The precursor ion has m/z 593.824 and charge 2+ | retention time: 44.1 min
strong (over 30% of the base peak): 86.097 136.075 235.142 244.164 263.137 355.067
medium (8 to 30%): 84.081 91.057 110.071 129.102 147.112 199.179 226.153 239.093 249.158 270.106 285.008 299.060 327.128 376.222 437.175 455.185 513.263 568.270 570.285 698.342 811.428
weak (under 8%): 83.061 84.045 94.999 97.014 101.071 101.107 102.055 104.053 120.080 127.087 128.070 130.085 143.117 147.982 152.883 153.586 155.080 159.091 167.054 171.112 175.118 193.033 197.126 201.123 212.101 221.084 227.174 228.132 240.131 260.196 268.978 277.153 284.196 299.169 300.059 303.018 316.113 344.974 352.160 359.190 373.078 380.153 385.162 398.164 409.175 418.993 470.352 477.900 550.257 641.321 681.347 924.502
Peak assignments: 147.112: y1 +K, 244.164: y2 +P, 359.190: y3 +D, 513.263: y5 +PG, 570.285: y6 +G, 641.321: y7 +A, 698.342: y8 +G, 811.428: y9 +I, 924.502: y10 +I, 263.137: b2 +VY, 376.222: b3 +I, 129.102: y1-H2O, 130.085: y1-NH3, 226.153: y2-H2O, 235.142: a2, 127.087: internal GP-CO, 143.117: internal IG-CO, 155.080: internal GP, 171.112: internal IG, 199.179: internal II-CO, 212.101: internal GPG, 227.174: internal II, 249.158: internal YI-CO, 270.106: internal PGD, 277.153: internal YI, 284.196: internal IIG, 299.169: internal IGAG, 327.128: internal GPGD, 84.081: immonium K-NH3, 86.097: immonium L/I, 101.107: immonium K, 136.075: immonium Y
Leading candidate: VYIIGAGPGDPK (99%)
Modified residues: none
Monoisotopic mass: 1185.6394 Da
Intensity explained: 67%
Bonds covered: 9 of 11
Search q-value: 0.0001
Taxon: Nitrospira moscoviensis
Neutral mass: 1185.633 Da
Stretches of unproven order: V1-Y2, P8-G9

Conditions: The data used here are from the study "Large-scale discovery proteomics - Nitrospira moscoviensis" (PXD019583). Sampled organism(s): Nitrospira moscoviensis. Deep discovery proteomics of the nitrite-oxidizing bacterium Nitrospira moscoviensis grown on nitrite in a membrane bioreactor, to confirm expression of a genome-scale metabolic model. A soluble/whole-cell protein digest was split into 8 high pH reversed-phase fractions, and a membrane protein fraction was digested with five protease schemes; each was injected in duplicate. Conditions of this sample: run type: fraction series; strain: M-1; genome: NZ_CP011801.1; material: cells; medium: NOB mineral salts medium with nitrite; setting: membrane bioreactor, steady state; extract: soluble protein fraction, high pH reversed-phase fractionated; fraction: high pH fraction 4. Digested with trypsin. Spectra were acquired on Q Exactive.